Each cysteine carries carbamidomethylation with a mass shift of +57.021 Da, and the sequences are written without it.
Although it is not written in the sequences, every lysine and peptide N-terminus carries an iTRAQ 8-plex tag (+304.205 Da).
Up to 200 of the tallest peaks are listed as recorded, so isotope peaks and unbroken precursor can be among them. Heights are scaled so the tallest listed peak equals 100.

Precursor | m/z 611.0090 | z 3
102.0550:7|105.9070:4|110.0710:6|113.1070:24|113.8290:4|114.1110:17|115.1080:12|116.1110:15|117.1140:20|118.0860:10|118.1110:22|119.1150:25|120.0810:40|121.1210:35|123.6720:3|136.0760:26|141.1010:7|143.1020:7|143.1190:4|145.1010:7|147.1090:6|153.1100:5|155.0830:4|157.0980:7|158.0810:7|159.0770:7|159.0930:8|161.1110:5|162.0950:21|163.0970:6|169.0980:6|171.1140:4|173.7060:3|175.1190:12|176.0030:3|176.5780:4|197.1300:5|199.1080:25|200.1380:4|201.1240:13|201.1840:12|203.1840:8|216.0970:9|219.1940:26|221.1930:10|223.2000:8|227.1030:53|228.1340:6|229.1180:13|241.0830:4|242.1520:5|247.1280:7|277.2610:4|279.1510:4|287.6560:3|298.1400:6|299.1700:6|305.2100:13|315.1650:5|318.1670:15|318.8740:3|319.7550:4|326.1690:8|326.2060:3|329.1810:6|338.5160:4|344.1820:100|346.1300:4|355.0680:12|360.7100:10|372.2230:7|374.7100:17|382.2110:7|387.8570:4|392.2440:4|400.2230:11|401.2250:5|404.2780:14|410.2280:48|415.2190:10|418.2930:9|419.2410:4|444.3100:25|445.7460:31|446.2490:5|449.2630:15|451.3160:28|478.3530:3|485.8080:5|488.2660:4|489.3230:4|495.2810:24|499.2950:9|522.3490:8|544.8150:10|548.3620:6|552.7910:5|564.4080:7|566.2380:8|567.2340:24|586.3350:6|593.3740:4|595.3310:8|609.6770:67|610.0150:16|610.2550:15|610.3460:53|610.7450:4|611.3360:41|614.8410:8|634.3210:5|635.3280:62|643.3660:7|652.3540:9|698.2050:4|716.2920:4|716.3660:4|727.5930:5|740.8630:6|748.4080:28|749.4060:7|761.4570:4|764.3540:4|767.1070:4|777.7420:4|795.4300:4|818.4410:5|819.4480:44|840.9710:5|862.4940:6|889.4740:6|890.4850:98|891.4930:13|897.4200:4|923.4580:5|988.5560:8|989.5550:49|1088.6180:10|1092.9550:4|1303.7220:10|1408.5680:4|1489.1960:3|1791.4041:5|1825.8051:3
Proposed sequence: SQDIAAVVTGGLAPEV
Chance of being right: 0.99
Other contenders: none found
Modifications: only the fixed ones
Monoisotopic mass: 1830.0041 Da
Precursor mass error: +0.6 ppm
Backbone bonds with an ion: 11 of 15
Precursor neutral mass: 1830.005 Da
Residues whose order the peaks leave open: Q2-D3, T9-G11, E15-V16
Ions assigned:
m/z 247.1280: y2
m/z 344.1820: y3
m/z 415.2190: y4
m/z 392.2440: b1
m/z 635.3280: b3
m/z 748.4080: b4
m/z 819.4480: b5
m/z 890.4850: b6
m/z 989.5550: b7
m/z 1088.6180: b8
m/z 1303.7220: b11
m/z 229.1180: y2-H2O
m/z 326.1690: y3-H2O
m/z 862.4940: a6
m/z 216.0970: int(TGG)
m/z 228.1340: int(GGL)
m/z 298.1400: int(APE)
m/z 299.1700: int(GGLA)
m/z 315.1650: int(VTGG)
m/z 329.1810: int(TGGL)
m/z 102.0550: imm E
m/z 305.2100: intact tag
m/z 113.1070: reporter ion
m/z 114.1110: reporter ion
m/z 115.1080: reporter ion
m/z 116.1110: reporter ion
m/z 117.1140: reporter ion
m/z 118.1110: reporter ion
m/z 119.1150: reporter ion
m/z 121.1210: reporter ion
m/z 749.4060: b4+i
m/z 891.4930: b6+i

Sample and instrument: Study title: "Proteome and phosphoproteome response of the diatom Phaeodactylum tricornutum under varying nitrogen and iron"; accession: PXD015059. The sample was prepared from Phaeodactylum tricornutum. Recorded for this sample: material: cells. Digestion of the proteins employed trypsin. These spectra were measured on LTQ Orbitrap Velos.